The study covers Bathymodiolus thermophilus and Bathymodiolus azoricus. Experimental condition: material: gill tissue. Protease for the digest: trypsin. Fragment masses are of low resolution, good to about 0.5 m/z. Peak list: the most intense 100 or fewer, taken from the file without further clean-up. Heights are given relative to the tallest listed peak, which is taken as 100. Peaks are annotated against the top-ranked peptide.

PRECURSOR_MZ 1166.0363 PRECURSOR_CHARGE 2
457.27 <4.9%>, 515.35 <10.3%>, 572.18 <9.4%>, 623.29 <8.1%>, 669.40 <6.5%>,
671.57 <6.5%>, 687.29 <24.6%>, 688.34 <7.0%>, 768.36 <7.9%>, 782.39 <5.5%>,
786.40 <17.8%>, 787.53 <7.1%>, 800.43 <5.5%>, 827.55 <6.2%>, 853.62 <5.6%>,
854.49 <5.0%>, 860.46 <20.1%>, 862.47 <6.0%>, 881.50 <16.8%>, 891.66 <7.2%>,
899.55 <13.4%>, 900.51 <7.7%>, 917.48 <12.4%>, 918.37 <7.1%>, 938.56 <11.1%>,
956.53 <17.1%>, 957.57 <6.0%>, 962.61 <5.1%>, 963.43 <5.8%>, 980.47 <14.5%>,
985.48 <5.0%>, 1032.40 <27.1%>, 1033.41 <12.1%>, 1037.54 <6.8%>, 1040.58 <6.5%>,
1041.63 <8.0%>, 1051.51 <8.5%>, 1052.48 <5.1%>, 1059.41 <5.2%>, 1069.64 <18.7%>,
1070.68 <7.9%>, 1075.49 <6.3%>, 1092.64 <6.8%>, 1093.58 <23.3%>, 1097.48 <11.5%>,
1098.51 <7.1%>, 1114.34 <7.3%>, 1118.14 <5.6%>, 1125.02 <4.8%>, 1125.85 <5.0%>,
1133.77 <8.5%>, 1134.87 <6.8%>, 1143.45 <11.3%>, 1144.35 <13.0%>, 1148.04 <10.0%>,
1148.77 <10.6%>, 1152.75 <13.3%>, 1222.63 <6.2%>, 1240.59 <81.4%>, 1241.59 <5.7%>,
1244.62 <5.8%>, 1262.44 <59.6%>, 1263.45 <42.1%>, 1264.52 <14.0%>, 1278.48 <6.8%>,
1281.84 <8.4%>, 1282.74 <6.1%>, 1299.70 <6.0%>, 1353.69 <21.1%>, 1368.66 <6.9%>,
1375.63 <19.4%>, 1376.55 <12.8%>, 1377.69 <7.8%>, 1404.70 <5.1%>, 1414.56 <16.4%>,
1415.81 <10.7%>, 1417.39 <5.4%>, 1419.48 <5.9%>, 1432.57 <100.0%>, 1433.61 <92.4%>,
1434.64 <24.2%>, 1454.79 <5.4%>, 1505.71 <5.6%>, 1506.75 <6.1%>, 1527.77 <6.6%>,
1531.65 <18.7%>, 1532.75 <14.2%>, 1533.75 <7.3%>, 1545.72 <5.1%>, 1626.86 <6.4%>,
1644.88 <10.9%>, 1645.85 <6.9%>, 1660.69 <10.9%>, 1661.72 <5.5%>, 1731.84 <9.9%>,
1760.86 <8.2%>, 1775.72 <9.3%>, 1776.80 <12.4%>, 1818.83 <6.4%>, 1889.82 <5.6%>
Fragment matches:
| m/z | ion |
|---|---|
| 457.27 | y3 +M[+15.9949]YK |
| 572.18 | y4 +D |
| 687.29 | y5 +D |
| 786.40 | y6 +V |
| 917.48 | y7 +M |
| 1032.40 | y8 +D |
| 1262.44 | y10 +TE |
| 1375.63 | y11 +L |
| 1432.57 | y12 +G |
| 1531.65 | y13 +V |
| 1660.69 | y14 +E |
| 1775.72 | y15 +D |
| 800.43 | b7 |
| 899.55 | b8 +V |
| 956.53 | b9 +G |
| 1069.64 | b10 +L |
| 1299.70 | b12 +TE |
| 1545.72 | b14 +DM |
| 1644.88 | b15 +V |
| 768.36 | y6-H2O |
| 1143.45 | y9-H2O |
| 1144.35 | y9-NH3 |
| 782.39 | b7-H2O |
| 881.50 | b8-H2O |
| 938.56 | b9-H2O |
| 1051.51 | b10-H2O |
| 1527.77 | b14-H2O |
| 1626.86 | b15-H2O |
| 1041.63 | a10 |
| 1731.84 | a16 |
| 1414.56 | y12-H2O or b13 |
| 787.53 | y6 isotope |
| 900.51 | b8 isotope |
| 918.37 | y7 isotope |
| 957.57 | b9 isotope |
| 1033.41 | y8 isotope |
| 1052.48 | b10-H2O isotope |
| 1070.68 | b10 isotope |
| 1263.45 | y10 isotope |
| 1376.55 | y11 isotope |
| 1433.61 | y12 isotope |
| 1532.75 | y13 isotope |
| 1645.85 | b15 isotope |
| 1661.72 | y14 isotope |
| 1776.80 | y15 isotope |
ID: LTEVLDEVGLTEDMVDDM[+15.9949]YK (confidence 0.99)
Mods: oxidation on M18
Theoretical neutral mass: 2330.0545 Da
Intensity explained: 59%
Bond coverage: 12 of 19
Precursor neutral mass: 2330.058 Da
Stretches of unproven order: L1-L5, T11-E12, M18-K20